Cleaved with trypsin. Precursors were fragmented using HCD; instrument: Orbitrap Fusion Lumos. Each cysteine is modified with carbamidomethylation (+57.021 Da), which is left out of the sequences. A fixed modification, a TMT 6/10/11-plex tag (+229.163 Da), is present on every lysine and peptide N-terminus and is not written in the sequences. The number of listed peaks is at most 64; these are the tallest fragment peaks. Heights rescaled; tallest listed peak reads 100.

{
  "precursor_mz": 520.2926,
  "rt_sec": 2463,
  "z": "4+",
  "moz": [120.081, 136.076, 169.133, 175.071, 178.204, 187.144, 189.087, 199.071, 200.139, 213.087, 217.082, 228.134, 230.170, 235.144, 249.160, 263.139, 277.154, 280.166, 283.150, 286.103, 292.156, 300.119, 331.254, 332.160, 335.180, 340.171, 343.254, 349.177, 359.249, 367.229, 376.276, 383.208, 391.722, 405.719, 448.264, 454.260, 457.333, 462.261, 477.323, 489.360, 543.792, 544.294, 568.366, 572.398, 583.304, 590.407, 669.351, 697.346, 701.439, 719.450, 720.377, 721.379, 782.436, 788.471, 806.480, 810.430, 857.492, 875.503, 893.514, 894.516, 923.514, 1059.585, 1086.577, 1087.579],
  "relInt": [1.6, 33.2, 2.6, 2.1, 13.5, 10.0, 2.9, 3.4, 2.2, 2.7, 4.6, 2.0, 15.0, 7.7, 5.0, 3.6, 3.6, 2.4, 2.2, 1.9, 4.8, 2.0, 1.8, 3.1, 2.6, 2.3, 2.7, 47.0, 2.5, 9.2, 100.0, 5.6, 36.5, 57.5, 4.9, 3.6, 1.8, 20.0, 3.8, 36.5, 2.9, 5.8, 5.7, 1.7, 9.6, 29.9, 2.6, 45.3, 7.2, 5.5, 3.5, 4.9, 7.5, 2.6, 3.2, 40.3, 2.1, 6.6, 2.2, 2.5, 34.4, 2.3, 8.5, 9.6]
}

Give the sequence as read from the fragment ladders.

Neutral precursor mass: 2077.141 Da, from m/z 520.2926 at charge 4+.

y series, read from the C-terminus, starting from water plus a proton (19.018):
y1 376.276: +357.258 = K(+229.16)
y2 489.360: +113.084 = L/I
y3 590.407: +101.047 = T
y4 719.450: +129.043 = E
y5 806.480: +87.030 = S
y6 893.514: +87.034 = S
Intact peptide (MH+) less the final y ion: 1184.63 = an unread stretch

b ladder (N-terminus first), start = proton (1.007):
b1 367.229: +366.222 = H with the terminal +229.16
b2 454.260: +87.031 = S
b3 583.304: +129.044 = E
b4 697.346: +114.042 = N
b5 810.430: +113.084 = L/I
b6 923.514: +113.084 = L/I
b7 1086.577: +163.063 = Y

Given the precursor mass, the b ion at 1086.577 and the y ion at 893.514 break bonds that are 99.06 apart: V

The spectrum is assigned to HSENILYVSSETIK, calculated mass 2077.146 Da. Caveat: nothing in these steps tells L from I.

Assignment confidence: 99%
Fragment annotation:
- 136.076: imm. Y
- 175.071: int(SS)
- 189.087: int(SE-CO)
- 199.071: int(SE-H2O)
- 200.139: int(NI-CO)
- 217.082: int(SE)
- 228.134: int(NI)
- 230.170: intact tag
- 235.144: int(YV-CO)
- 249.160: int(LY-CO)
- 263.139: int(YV)
- 277.154: int(LY)
- 283.150: b3-H2O^2+
- 292.156: b3^2+
- 340.171: b4-H2O^2+
- 349.177: b4^2+
- 359.249: y1-NH3
- 367.229: b1
- 376.276: y1
- 405.719: b5^2+
- 454.260: b2
- 462.261: b6^2+
- 489.360: y2
- 543.792: b7^2+
- 572.398: y3-H2O
- 583.304: b3
- 590.407: y3
- 669.351: a4
- 697.346: b4
- 701.439: y4-H2O
- 719.450: y4
- 782.436: a5
- 788.471: y5-H2O
- 806.480: y5
- 810.430: b5
- 875.503: y6-H2O
- 893.514: y6
- 894.516: y6 13C
- 923.514: b6
- 1086.577: b7
- 1087.579: b7 13C